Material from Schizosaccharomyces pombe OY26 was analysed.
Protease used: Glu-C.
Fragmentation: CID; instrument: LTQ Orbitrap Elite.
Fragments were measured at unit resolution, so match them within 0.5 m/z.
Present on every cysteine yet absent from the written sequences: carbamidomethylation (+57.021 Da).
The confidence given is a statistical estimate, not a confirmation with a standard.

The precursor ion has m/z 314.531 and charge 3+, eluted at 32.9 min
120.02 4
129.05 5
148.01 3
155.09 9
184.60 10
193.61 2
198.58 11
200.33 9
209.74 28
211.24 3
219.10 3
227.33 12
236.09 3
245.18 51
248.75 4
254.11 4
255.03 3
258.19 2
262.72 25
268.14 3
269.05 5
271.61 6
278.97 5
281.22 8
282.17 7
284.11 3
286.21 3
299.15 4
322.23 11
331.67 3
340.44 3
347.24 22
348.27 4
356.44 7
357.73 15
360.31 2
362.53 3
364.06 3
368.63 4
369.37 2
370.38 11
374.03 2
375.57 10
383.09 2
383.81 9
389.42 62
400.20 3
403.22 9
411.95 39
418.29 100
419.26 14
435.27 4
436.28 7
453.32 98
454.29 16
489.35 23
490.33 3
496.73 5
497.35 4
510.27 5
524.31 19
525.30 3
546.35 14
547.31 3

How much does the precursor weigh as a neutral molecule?
First m/z − 1.00728, then × 3: 940.571 Da.

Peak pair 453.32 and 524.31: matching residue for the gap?
It works out to 70.99, which fits alanine (A) (residue mass 71.04).

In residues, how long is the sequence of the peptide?
Length: 10 residues.

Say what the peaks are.
y1 (120.02) | y2 (219.10) | y3 (347.24) | y4 (418.29) | y4²⁺ (209.74) | y5 (489.35) | y5²⁺ (245.18) | y6 (546.35) | y7²⁺ (322.23) | y8²⁺ (357.73) | b3 (299.15) | b4²⁺ (198.58) | b5 (453.32) | b5²⁺ (227.33) | b6 (524.31) | b6²⁺ (262.72) | b9²⁺ (411.95) | b3-H2O (281.22) | y4 isotope (419.26) | b5 isotope (454.29) | y5 isotope (490.33) | b6 isotope (525.30) | y6 isotope (547.31)

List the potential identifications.
1. KVAPGAAKVT (prob. 0.99)

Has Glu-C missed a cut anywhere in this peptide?
No.

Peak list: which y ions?
y1, y2, y3, y4, y5, y6, y7 and y8.

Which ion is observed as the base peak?
The peak at m/z 418.29 belongs to y4, i.e. the last 4 residues (AKVT), charge 1+.